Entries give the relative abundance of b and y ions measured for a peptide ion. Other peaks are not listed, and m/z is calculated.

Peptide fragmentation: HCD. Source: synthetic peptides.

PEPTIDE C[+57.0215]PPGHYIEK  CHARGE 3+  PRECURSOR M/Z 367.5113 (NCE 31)
- 147.113|7778 y1
- 258.091|8427 b2
- 275.116|4419 b5^2
- 276.155|4650 y2
- 276.655|460 y4^2
- 345.184|2849 y5^2
- 356.647|3830 b6^2
- 373.695|1466 y6^2
- 389.239|3759 y3
- 412.165|3401 b4
- 422.222|9999 y7^2
- 549.224|5244 b5
- 552.303|4028 y4
- 689.362|1456 y5
- 712.287|1495 b6
- 746.383|3813 y6
- 843.436|786 y7

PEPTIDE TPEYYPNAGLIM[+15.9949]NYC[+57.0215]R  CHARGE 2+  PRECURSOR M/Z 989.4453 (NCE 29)
- 175.119|911 y1
- 199.108|1579 b2
- 328.150|2666 b3
- 491.214|2822 b4
- 654.277|2040 b5
- 662.810|2088 y11^2
- 744.342|1586 y12^2
- 872.375|825 y6
- 1042.481|1003 y8
- 1324.614|9999 y11
- 1487.677|1848 y12

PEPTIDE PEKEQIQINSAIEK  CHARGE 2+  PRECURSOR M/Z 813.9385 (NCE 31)
- 147.113|2436 y1
- 227.103|4912 b2
- 276.155|4953 y2
- 355.198|3945 b3
- 389.239|2998 y3
- 427.224|89 b7^2
- 460.277|1544 y4
- 483.766|139 b8^2
- 484.240|5258 b4
- 540.788|153 b9^2
- 547.309|2315 y5
- 584.304|723 b10^2
- 612.299|3930 b5
- 619.822|940 b11^2
- 661.352|5112 y6
- 676.364|210 b12^2
- 700.891|9999 y12^2
- 725.383|4755 b6
- 740.886|581 b13^2
- 765.412|2060 y13^2
- 774.436|4353 y7
- 853.441|2314 b7
- 902.494|6845 y8
- 966.525|1719 b8
- 1015.578|4226 y9
- 1080.568|738 b9
- 1143.637|3847 y10
- 1167.600|349 b10
- 1238.638|1647 b11
- 1272.679|4350 y11
- 1351.722|1560 b12
- 1400.774|1117 y12
- 1480.764|620 b13
- 1529.817|314 y13

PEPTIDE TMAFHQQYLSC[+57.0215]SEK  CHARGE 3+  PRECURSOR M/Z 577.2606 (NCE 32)
- 147.113|2033 y1
- 233.095|3327 b2
- 276.155|713 y2
- 304.133|703 b3
- 363.187|1759 y3
- 422.692|220 b7^2
- 523.218|1788 y4
- 588.260|285 b5
- 610.250|6616 y5
- 640.290|9999 y10^2
- 684.297|204 b11^2
- 713.825|1754 y11^2
- 716.318|238 b6
- 723.334|3840 y6
- 749.343|9989 y12^2
- 814.863|2636 y13^2
- 844.377|889 b7
- 886.398|3601 y7
- 1007.440|545 b8
- 1014.456|2654 y8
- 1142.515|3689 y9
- 1279.574|637 y10

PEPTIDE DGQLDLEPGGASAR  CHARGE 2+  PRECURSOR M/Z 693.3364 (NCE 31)
- 173.056|531 b2
- 175.119|221 y1
- 246.156|99 y2
- 301.114|2678 b3
- 308.164|104 y7^2
- 333.188|191 y3
- 404.225|77 y4
- 414.198|629 b4
- 461.247|143 y5
- 518.268|296 y6
- 529.225|645 b5
- 615.321|9999 y7
- 642.309|356 b6
- 744.363|2663 y8
- 771.352|325 b7
- 857.448|2296 y9
- 972.474|3742 y10
- 982.448|27 b10
- 1085.559|1764 y11

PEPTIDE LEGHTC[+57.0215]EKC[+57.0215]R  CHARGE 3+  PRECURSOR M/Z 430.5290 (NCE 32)
- 175.119|2391 y1
- 243.134|1639 b2
- 335.150|2477 y2
- 376.663|1910 y5^2
- 427.186|2505 y6^2
- 463.245|2727 y3
- 495.716|5610 y7^2
- 524.227|9999 y8^2
- 588.748|8105 y9^2
- 752.318|5483 y5
- 853.365|9770 y6

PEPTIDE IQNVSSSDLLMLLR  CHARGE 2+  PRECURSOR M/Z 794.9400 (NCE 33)
- 175.119|993 y1
- 242.150|6445 b2
- 288.203|686 y2
- 356.193|4489 b3
- 401.287|893 y3
- 455.261|801 b4
- 532.328|1186 y4
- 542.293|132 b5
- 645.412|873 y5
- 738.398|28 y13^2
- 758.496|1891 y6
- 873.523|909 y7
- 960.555|1705 y8
- 1047.587|3081 y9
- 1134.619|9999 y10
- 1233.687|2210 y11
- 1347.730|5873 y12

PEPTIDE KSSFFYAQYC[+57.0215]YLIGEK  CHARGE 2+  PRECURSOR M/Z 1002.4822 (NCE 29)
- 147.113|1947 y1
- 216.134|1047 b2
- 276.155|779 y2
- 303.166|710 b3
- 333.177|9999 y3
- 446.261|4931 y4
- 450.235|1495 b4
- 559.345|2395 y5
- 597.303|2015 b5
- 722.408|2106 y6
- 760.366|3296 b6
- 831.404|2092 b7
- 882.439|2827 y7
- 959.462|3176 b8
- 1045.502|4887 y8
- 1122.526|1533 b9
- 1173.561|4274 y9
- 1244.598|7870 y10
- 1282.556|1313 b10
- 1407.661|6450 y11
- 1445.620|1638 b11
- 1554.730|3000 y12
- 1558.703|2871 b12
- 1671.788|2451 b13
- 1701.798|1149 y13
- 1788.830|1141 y14
- 1875.862|987 y15

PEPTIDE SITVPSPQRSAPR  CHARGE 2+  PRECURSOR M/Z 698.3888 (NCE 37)
- 175.119|2959 y1
- 201.123|9394 b2
- 272.172|1609 y2
- 302.171|9999 b3
- 343.209|505 y3
- 406.230|981 y7^2
- 430.241|1477 y4
- 498.273|6274 y9^2
- 547.807|2379 y10^2
- 598.331|2556 y11^2
- 654.873|406 y12^2
- 811.453|429 y7
- 898.485|385 y8
- 995.538|6425 y9
- 1053.569|540 b10
- 1094.607|372 y10
- 1124.606|482 b11
- 1195.654|521 y11

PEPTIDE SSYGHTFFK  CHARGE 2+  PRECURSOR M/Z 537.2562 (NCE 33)
- 147.113|9999 y1
- 175.071|2641 b2
- 294.181|3401 y2
- 340.182|2125 y5^2
- 368.692|1797 y6^2
- 395.156|337 b4
- 441.250|1897 y3
- 450.224|4196 y7^2
- 493.740|2881 y8^2
- 532.215|829 b5
- 542.297|4162 y4
- 633.263|1473 b6
- 679.356|2629 y5
- 736.378|8520 y6
- 780.331|1011 b7
- 899.441|5707 y7
- 927.400|837 b8
- 986.473|798 y8

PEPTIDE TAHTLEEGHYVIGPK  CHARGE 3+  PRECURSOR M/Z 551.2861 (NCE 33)
- 147.113|9999 y1
- 173.092|4778 b2
- 244.166|8745 y2
- 301.187|9298 y3
- 310.151|6805 b3
- 327.166|1165 b6^2
- 407.235|4912 y7^2
- 411.199|1703 b4
- 414.271|2410 y4
- 435.745|5213 y8^2
- 488.728|4855 b9^2
- 500.267|1971 y9^2
- 513.340|3661 y5
- 524.283|2547 b5
- 564.788|1695 y10^2
- 570.259|3940 b10^2
- 619.794|3619 b11^2
- 621.330|4639 y11^2
- 671.854|7706 y12^2
- 676.403|8795 y6
- 704.846|1900 b13^2
- 740.383|5134 y13^2
- 870.483|1725 y8
- 999.526|1556 y9